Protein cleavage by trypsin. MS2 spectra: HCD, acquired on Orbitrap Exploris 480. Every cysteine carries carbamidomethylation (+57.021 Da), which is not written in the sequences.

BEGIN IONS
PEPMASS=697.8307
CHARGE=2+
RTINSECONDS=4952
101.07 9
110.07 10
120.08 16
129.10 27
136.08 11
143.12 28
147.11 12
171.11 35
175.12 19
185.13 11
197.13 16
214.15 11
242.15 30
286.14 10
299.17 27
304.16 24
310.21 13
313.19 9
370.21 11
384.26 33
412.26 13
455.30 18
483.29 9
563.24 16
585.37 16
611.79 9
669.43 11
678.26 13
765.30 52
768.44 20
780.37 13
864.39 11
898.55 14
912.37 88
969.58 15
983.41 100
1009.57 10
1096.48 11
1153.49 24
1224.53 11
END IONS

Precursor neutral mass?
1393.647 Da, obtained as 2 × (m/z − 1.00728).

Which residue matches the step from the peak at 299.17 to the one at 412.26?
Difference 113.09, in line with leucine or isoleucine (L/I) (residue mass 113.08).

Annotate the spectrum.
{"y1 +R": 175.12, "y2 +E": 304.16, "y5 +SGD": 563.24, "y7 +SD": 765.30, "y8 +F": 912.37, "y9 +A": 983.41, "y10 +L": 1096.48, "b2 +GL": 171.11, "b3 +A": 242.15, "b4 +G": 299.17, "b5 +L": 412.26, "b6 +A": 483.29, "a2": 143.12, "a3": 214.15, "a5": 384.26, "a6": 455.30, "LA internal": 185.13, "AGLA internal": 313.19, "immonium F": 120.08}

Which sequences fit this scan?
GLAGLAFSDSGDER
Estimated confidence: 0.99

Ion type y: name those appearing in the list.
y1, y2, y5, y7, y8, y9 and y10.

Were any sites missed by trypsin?
It has none.